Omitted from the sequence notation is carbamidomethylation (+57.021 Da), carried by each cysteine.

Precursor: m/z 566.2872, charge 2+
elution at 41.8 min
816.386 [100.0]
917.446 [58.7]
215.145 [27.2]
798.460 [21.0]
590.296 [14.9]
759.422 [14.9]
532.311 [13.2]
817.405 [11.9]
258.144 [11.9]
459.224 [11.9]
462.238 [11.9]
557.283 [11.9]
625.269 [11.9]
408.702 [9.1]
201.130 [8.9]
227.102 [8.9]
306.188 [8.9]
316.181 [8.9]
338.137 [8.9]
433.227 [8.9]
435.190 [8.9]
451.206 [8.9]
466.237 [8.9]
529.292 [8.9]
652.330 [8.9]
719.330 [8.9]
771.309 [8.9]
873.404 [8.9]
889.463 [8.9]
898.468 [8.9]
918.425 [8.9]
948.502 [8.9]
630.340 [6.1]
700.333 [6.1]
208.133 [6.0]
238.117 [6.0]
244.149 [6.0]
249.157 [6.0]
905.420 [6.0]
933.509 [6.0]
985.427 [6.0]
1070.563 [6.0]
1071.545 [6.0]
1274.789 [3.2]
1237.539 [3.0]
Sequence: TLTPEQWEK
ID confidence: 99%
Runners-up: -
PTMs: none
Formula: C51H78N12O17
Monoisotopic mass: 1130.5608 Da
Precursor error: -0.8 ppm
Source protein: BolA-like protein 2 (BOLA2, C1BEL3)
Position in protein: 74-82
Precursor neutral mass: 1130.560 Da
Order taken from the database: T1-L2, W7-K9
Peak identities:
816.386 [100.0] y6
917.446 [58.7] y7
215.145 [27.2] ?
798.460 [21.0] ?
590.296 [14.9] y4
759.422 [14.9] ?
532.311 [13.2] ?
817.405 [11.9] ?
258.144 [11.9] y2-H2O
459.224 [11.9] y7++
462.238 [11.9] y3
557.283 [11.9] parent-H2O++
625.269 [11.9] ?
408.702 [9.1] y6++
201.130 [8.9] ?
227.102 [8.9] int(PE)
306.188 [8.9] ?
316.181 [8.9] b3
338.137 [8.9] ?
433.227 [8.9] ?
435.190 [8.9] ?
451.206 [8.9] ?
466.237 [8.9] ?
529.292 [8.9] ?
652.330 [8.9] b6-H2O
719.330 [8.9] y5
771.309 [8.9] ?
873.404 [8.9] ?
889.463 [8.9] ?
898.468 [8.9] ?
918.425 [8.9] ?
948.502 [8.9] ?
630.340 [6.1] ?
700.333 [6.1] ?
208.133 [6.0] ?
238.117 [6.0] ?
244.149 [6.0] ?
249.157 [6.0] ?
905.420 [6.0] ?
933.509 [6.0] ?
985.427 [6.0] ?
1070.563 [6.0] ?
1071.545 [6.0] ?
1274.789 [3.2] ?
1237.539 [3.0] ?

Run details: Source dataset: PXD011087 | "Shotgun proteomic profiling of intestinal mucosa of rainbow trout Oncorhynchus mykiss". Sample from Oncorhynchus mykiss. Sample conditions: material: posterior intestinal mucosa; treatment: Yersinia ruckeri biotype 1 (CSF007-82) bath exposure; time: 3 days post exposure; extract: FASP tryptic digest. The enzyme used for digestion was trypsin. MS instrument: TripleTOF 5600.